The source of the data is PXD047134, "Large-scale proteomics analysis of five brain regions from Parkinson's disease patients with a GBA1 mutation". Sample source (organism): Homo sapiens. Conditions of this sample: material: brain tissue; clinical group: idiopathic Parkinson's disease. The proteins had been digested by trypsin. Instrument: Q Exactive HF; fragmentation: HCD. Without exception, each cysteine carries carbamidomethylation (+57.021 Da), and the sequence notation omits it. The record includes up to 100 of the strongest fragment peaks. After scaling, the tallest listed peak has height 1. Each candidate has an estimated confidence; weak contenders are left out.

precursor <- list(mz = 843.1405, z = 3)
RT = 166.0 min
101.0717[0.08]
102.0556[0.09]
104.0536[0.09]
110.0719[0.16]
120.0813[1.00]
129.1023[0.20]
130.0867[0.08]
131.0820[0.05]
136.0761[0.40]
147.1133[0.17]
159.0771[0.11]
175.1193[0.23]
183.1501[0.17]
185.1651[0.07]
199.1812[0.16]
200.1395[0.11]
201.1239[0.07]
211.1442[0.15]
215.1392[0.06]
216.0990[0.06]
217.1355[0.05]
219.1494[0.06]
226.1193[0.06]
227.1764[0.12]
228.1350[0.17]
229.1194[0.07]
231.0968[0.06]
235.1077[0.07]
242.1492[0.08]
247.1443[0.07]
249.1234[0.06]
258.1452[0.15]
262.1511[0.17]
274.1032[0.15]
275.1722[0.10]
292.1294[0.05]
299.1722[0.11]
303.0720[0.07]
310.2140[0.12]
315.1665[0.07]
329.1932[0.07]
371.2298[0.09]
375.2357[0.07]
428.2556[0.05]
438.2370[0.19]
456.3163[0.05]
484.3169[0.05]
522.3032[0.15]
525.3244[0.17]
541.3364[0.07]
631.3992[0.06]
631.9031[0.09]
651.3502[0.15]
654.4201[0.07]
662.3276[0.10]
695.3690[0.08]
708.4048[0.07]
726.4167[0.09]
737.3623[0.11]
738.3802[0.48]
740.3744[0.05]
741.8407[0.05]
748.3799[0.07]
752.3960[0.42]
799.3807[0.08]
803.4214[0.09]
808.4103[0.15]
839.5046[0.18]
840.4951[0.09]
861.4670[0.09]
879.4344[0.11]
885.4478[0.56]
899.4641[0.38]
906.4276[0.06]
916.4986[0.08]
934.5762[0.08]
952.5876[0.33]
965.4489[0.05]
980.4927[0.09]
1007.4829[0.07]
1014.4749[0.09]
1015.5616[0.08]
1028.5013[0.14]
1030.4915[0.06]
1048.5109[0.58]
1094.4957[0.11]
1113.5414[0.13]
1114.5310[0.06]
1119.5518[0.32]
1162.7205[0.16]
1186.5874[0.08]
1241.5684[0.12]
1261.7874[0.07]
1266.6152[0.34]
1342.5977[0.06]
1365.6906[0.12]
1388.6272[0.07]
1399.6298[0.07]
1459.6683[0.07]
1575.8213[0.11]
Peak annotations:
mz,ion
175.1193,y(1)
262.1511,y(2)
375.2357,y(3)
522.3032,y(4)
651.3502,y(5)
738.3802,y(6)
885.4478,y(7)
1048.5109,y(8)
1119.5518,y(9)
1266.6152,y(10)
1365.6906,y(11)
1575.8213,y(13)
227.1764,b(2)
371.2298,b(4)
484.3169,b(5)
541.3364,b(6)
654.4201,b(7)
839.5046,b(10)
952.5876,b(11)
1162.7205,b(13)
1261.7874,b(14)
1030.4915,y(8)-H2O
934.5762,b(11)-H2O
199.1812,a(2)
456.3163,a(5)
183.1501,internal-LP-CO
201.1239,internal-IS
211.1442,internal-LP
219.1494,internal-VF-CO
228.1350,internal-GIG
235.1077,internal-AY
242.1492,internal-GAL
247.1443,internal-VF
258.1452,internal-ISG
299.1722,internal-IGGA
310.2140,internal-PIV
315.1665,internal-SGIG
102.0556,immonium E
120.0813,immonium F
136.0761,immonium Y
Sequence: LISGIGIGGALPIVFAYFSEFLSR (confidence 99%)
Modifications: none
Elemental formula: C122H187N27O31
Calculated monoisotopic mass: 2526.3886 Da
Explained intensity: 56%
Cleavages seen: 18 of 23
Organism: Homo sapiens
Neutral mass: 2526.400 Da